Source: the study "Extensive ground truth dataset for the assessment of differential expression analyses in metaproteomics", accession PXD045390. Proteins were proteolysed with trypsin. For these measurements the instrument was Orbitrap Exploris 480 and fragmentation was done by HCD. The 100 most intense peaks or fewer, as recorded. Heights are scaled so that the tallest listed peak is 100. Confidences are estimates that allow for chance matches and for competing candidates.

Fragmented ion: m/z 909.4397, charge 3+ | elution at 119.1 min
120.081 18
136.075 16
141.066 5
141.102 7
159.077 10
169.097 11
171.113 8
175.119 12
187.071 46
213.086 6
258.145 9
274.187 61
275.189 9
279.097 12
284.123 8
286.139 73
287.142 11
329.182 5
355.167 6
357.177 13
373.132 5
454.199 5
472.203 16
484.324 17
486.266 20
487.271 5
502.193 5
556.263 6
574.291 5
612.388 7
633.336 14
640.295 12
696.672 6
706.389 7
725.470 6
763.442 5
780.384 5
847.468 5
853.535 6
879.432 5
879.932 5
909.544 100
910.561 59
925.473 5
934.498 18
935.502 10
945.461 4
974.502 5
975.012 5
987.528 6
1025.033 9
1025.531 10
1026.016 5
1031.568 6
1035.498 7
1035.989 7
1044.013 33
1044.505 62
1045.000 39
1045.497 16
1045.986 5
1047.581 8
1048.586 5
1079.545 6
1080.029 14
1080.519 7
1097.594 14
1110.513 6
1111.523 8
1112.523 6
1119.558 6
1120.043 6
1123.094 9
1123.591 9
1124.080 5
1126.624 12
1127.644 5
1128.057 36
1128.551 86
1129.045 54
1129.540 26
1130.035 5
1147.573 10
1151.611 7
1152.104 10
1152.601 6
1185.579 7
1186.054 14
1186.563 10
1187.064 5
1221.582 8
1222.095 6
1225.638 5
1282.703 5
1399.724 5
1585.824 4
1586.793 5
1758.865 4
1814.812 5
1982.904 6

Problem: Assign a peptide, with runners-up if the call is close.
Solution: GEVADPAPTMGDWTNHLSTLFPDVR (prob. 0.90)

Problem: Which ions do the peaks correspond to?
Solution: y20++ M+1 (1128.551), b3 (286.139), y2 (274.187), y20++ M+2 (1129.045), b2 (187.071), y20++ (1128.057), y18++ (1044.013), y20++ M+3 (1129.540), y4 (486.266), y8 (934.498), F immonium (120.081), b5 (472.203), y5 (633.336), b4 (357.177), y1 (175.119), b7 (640.295), int. PA (169.097), b3 M+1 (287.142), a2 (159.077), y8 M+1 (935.502), a3 (258.145), y2 M+1 (275.189), y9 (1047.581), int. ADP (284.123), int. VA (171.113), y21++ (1185.579), y18-NH3++ (1035.498), int. PA-CO (141.102), int. DP (213.086), y15++ M+1 (879.932), y7 (847.468), y4 M+1 (487.271), y9 M+1 (1048.586), y12 (1399.724), y15++ (879.432), int. PTMGD (502.193), a4 (329.182), b5-H2O (454.199), y13 (1585.824)

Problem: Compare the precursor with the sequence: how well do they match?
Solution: Taking 909.4341 as the calculated m/z, the error equals +6.1 ppm.

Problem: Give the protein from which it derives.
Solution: Glutamate--cysteine ligase (RL0855, Q1ML03, Rhizobium johnstonii), residues 292 to 316; number of other genes with the same peptide: 12.

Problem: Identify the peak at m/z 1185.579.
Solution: m/z: 1185.579 | Ion: y21++ | Description: the last 21 residues (DPAPTMGDWTNHLSTLFPDVR), charge 2+

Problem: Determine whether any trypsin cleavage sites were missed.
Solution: No site was missed.